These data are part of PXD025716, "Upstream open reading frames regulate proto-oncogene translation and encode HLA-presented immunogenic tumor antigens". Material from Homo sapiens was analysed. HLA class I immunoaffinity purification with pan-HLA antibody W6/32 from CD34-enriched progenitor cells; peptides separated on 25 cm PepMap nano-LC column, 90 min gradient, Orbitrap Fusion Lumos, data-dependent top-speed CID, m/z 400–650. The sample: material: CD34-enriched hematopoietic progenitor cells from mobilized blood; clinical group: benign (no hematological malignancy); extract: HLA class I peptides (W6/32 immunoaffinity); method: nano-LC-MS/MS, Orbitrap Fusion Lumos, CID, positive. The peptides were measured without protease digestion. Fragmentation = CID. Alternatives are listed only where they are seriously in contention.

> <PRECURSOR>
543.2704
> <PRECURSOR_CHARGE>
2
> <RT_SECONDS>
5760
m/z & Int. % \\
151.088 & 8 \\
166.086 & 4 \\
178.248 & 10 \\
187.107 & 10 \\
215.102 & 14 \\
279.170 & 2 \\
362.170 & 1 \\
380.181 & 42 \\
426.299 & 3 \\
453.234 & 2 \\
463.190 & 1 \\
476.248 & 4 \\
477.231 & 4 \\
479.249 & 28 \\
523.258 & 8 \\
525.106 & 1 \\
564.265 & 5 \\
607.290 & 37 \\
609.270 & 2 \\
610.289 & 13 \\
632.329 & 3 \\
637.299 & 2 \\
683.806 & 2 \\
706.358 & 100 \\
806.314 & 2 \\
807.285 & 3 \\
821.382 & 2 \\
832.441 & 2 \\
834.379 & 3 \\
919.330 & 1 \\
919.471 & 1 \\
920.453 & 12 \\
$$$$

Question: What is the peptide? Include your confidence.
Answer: AYQLMVDVF (confidence 0.99)

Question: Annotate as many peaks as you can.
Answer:
m/z 166.09: y1
m/z 187.11: VD-CO internal
m/z 215.10: VD internal
m/z 362.17: y3-H2O
m/z 380.18: y3
m/z 476.25: b4
m/z 479.25: y4
m/z 607.29: b5
m/z 610.29: y5
m/z 706.36: b6
m/z 821.38: b7
m/z 920.45: b8